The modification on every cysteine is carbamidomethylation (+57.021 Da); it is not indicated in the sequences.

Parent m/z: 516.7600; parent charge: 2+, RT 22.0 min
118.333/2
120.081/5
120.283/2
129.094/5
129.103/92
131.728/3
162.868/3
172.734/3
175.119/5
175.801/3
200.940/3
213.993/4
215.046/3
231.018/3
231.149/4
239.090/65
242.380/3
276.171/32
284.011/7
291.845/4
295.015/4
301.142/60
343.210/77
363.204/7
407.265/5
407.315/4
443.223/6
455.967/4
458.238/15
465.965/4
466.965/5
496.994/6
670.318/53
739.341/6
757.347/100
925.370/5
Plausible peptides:
* FKSPDDPAR (prob. 0.99)
Elemental formula: C45H69N13O15
Calculated monoisotopic mass: 1031.5036 Da
Explained intensity: 50%
Taxon: Homo sapiens
Precursor neutral mass: 1031.505 Da
Order not shown by the fragments: P4-D5, P7-A8
Assigned peaks: {"Imm-F": 120.081, "y1": 175.119, "b2": 276.171, "y3": 343.210, "b3": 363.204, "y8^2": 443.223, "y4": 458.238, "y6": 670.318, "y7-H2O": 739.341, "y7": 757.347}

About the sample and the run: The origin of the sample is Homo sapiens. Fragmentation was carried out by HCD.